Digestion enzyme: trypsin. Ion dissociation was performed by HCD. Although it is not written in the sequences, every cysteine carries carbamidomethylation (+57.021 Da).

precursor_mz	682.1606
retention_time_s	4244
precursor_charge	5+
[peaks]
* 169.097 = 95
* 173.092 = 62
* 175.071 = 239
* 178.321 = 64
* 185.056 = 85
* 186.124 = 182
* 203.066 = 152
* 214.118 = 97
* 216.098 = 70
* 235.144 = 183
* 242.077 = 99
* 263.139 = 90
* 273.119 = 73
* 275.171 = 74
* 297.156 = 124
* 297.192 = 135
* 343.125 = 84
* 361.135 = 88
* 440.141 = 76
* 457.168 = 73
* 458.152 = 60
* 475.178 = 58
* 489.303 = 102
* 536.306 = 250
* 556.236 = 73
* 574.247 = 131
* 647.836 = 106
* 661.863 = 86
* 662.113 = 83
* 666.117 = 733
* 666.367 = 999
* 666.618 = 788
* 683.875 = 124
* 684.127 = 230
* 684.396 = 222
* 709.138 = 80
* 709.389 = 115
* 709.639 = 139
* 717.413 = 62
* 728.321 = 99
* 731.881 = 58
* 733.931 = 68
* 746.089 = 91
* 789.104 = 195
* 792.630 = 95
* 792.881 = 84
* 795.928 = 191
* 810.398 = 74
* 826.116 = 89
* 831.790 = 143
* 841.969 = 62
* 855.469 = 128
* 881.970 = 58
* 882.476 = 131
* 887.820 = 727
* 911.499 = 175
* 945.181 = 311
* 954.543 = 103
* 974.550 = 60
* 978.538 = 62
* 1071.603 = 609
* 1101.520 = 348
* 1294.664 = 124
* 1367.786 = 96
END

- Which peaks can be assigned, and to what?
  275.171: y2, 489.303: y4, 717.413: y6, 974.550: y9, 1071.603: y10, 536.306: y10(2+), 1367.786: y13, 684.396: y13(2+), 733.931: y14(2+), 841.969: y16(2+), 954.543: y18(2+), 746.089: y21(3+), 789.104: y22(3+), 831.790: y23(3+), 855.469: y24(3+), 887.820: y25(3+), 911.499: y26(3+), 945.181: y27(3+), 203.066: b2, 361.135: b4, 475.178: b5, 574.247: b6, 185.056: b2-H2O, 242.077: b3-H2O, 343.125: b4-H2O, 457.168: b5-H2O, 458.152: b5-NH3, 556.236: b6-H2O, 728.321: b8-H2O, 175.071: a2, 169.097: internal AP, 173.092: internal TA, 186.124: internal NV-CO, 214.118: internal NV, 216.098: internal TN, 273.119: internal GTN, 297.156: internal PAQ, 297.192: internal PAK

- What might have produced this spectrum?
  DSGTNVTAPAQEAEKPKSEVPAKPGSLLDTIQK (prob. 0.99)

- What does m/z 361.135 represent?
  At m/z 361.135: b4, corresponding to the first 4 residues (DSGT), charge 1+.